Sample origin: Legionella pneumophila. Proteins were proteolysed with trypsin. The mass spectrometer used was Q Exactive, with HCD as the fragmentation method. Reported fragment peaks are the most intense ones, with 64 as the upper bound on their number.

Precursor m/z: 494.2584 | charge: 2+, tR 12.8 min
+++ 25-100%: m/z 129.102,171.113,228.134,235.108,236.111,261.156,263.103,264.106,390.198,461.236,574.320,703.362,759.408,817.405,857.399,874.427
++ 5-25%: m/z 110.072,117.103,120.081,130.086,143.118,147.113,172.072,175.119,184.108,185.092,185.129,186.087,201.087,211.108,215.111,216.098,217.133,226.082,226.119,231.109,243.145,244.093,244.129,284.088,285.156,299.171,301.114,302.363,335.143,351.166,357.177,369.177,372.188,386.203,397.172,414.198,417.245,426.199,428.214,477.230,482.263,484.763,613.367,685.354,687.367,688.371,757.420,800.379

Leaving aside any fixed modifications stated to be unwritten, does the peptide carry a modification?
The answer is no.

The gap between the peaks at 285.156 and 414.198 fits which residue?
The peaks are 129.042 apart, matching glutamate (E) with residue mass 129.043.

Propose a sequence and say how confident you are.
LGNELAENK
Posterior probability: 99%
Alternative assignments: -

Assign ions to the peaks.
y1-H2O at 129.102; y1-NH3 at 130.086; a2 at 143.118; y1 at 147.113; b2 at 171.113; internal-GN at 172.072; internal-LA at 185.129; internal-AE at 201.087; internal-NE-CO at 216.098; internal-NE-H2O at 226.082; y2-H2O at 243.145; internal-NE at 244.093; y2-NH3 at 244.129; y2 at 261.156; b3 at 285.156; internal-GNE at 301.114; internal-NEL at 357.177; y3-H2O at 372.188; a4 at 386.203; y3 at 390.198; b4-NH3 at 397.172; b4 at 414.198; internal-NELA at 428.214; y4 at 461.236; y5 at 574.320; y6-H2O at 685.354; y6 at 703.362; y7-NH3 at 800.379; y7 at 817.405; y8-NH3 at 857.399; y8 at 874.427

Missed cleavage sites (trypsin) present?
It has none.

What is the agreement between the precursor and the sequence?
Error in ppm: -1.0 (calculated m/z 494.2589).

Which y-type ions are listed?
y1, y2, y3, y4, y5, y6, y7 and y8.

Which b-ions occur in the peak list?
b2, b3 and b4.